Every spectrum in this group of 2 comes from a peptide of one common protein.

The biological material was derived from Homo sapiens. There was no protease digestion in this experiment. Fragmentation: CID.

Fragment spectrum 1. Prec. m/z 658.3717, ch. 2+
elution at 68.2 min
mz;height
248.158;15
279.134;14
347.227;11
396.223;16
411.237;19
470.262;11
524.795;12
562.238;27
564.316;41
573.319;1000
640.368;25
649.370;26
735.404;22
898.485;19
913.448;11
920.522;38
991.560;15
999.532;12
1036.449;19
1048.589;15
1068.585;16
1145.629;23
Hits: {"GLPGAGKTTWVTK": 0.99}
Fragment annotation: 248.16 (y2); 347.23 (y3); 396.22 (b5); 411.24 (PGAGK internal); 524.80 (y10 2+); 564.32 (b7-NH3); 573.32 (y11 2+); 649.37 (precursor-H2O 2+); 735.40 (y6); 920.52 (y8); 991.56 (y9); 1048.59 (y10); 1068.59 (b11); 1145.63 (y11)

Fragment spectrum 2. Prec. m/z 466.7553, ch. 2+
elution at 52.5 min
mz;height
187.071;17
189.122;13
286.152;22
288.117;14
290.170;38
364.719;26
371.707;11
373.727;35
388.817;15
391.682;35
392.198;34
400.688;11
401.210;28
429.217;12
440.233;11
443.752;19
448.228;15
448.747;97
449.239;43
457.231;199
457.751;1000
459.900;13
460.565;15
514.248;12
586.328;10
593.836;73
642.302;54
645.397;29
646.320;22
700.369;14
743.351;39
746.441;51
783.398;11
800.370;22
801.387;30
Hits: {"ADTGKLNTL": 0.98}
Fragment annotation: 187.07 (b2); 288.12 (b3); 364.72 (y7-H2O 2+); 373.73 (y7 2+); 392.20 (b8-H2O 2+); 401.21 (b8 2+); 457.75 (precursor-H2O 2+); 586.33 (b6); 645.40 (y6); 700.37 (b7); 746.44 (y7); 783.40 (b8-H2O)

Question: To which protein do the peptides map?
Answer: Heterogeneous nuclear ribonucleoprotein U (HNRNPU, Q00839).

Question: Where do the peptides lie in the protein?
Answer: GLPGAGKTTWVTK (504-516), ADTGKLNTL (547-555).

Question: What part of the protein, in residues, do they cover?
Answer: Coverage: 22 of 825 residues, 3%.